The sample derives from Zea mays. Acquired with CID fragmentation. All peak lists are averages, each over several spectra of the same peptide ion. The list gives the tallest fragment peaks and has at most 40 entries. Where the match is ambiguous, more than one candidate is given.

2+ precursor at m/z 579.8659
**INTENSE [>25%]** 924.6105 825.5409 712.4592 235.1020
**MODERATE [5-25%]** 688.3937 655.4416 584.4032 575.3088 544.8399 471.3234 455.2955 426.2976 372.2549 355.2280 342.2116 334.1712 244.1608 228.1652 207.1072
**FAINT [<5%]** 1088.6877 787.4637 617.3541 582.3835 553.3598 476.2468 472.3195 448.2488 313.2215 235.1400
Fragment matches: 244.1608 y2 | 372.2549 y3 | 471.3234 y4 | 584.4032 y5 | 655.4416 y6 | 712.4592 y7 | 825.5409 y8 | 924.6105 y9 | 235.1020 b2 | 334.1712 b3 | 575.3088 b6 | 688.3937 b7 | 787.4637 b8 | 355.2280 y3-NH3 | 207.1072 a2 | 228.1652 internal-VK | 472.3195 y4 M+1
Candidate: AYVLGALVKPK
Probability: 99%
Molecular formula: C56H95N13O13
Bond coverage: 8 of 10
Residues whose order the peaks leave open: A1-Y2, P10-K11